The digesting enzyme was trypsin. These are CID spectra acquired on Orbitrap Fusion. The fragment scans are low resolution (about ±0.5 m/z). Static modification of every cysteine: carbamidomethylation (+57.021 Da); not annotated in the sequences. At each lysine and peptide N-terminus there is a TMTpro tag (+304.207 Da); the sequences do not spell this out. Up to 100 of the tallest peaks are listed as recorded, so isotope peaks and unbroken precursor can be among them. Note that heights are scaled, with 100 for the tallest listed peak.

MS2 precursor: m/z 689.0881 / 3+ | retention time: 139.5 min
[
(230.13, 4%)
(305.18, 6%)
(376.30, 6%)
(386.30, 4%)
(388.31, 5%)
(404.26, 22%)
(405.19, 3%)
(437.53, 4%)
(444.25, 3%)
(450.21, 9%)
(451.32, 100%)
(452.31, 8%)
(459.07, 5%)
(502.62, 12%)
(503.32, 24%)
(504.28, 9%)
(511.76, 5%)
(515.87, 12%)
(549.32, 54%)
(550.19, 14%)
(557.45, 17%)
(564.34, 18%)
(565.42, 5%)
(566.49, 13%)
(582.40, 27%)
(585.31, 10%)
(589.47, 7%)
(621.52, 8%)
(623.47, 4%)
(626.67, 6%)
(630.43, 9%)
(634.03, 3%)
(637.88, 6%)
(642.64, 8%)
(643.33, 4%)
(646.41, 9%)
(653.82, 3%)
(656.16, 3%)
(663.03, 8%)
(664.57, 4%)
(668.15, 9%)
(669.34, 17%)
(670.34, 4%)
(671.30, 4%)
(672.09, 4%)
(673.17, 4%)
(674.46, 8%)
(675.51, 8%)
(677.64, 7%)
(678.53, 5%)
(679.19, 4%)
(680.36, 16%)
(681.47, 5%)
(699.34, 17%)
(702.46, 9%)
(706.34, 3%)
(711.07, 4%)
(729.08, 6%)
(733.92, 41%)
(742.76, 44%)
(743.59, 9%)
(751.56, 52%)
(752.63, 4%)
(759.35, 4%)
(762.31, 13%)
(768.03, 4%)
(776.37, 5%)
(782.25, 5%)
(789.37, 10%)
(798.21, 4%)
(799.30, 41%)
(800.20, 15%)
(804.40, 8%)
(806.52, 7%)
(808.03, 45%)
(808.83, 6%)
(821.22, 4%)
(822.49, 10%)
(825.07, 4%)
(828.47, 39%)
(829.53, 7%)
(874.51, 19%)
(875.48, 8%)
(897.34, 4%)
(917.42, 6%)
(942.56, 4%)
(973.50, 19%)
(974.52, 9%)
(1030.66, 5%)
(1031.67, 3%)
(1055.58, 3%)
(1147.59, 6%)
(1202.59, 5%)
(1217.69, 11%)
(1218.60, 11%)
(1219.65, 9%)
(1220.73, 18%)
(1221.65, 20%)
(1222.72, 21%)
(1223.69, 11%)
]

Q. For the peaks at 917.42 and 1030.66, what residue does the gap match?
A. Taking the difference yields 113.24, in agreement with leucine or isoleucine (L/I), residue mass 113.08.

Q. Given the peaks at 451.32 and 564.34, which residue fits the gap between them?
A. The distance between the peaks is 113.02, which fits the residue mass of leucine or isoleucine (L/I), 113.08.

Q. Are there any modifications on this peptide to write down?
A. The answer is no.

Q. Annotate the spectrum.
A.
  451.32 y1
  564.34 y2
  806.52 y4
  404.26 b1
  589.47 b3
  702.46 b4
  789.37 b5
  917.42 b6
  1030.66 b7
  515.87 b7 2+
  751.56 b11 2+
  808.03 b12 2+
  675.51 y3-H2O
  822.49 y12-H2O 2+
  450.21 b6-H2O 2+
  557.45 b8-H2O 2+
  621.52 b9-H2O 2+
  742.76 b11-H2O 2+
  799.30 b12-H2O 2+
  376.30 a1
  405.19 b1 isotope
  452.31 y1 isotope
  565.42 y2 isotope
  1031.67 b7 isotope

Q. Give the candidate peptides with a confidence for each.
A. VGQLSQLTQLELK
Posterior probability: 99%

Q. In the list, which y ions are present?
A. y1, y2 and y4.

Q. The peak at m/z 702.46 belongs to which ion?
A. At m/z 702.46 the ion is b4, which denotes the first 4 residues (VGQL), charge 1+.

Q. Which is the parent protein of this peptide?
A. Volume-regulated anion channel subunit LRRC8D (LRRC8D, Q7L1W4), residues 794 to 806.

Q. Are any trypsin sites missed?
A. Zero.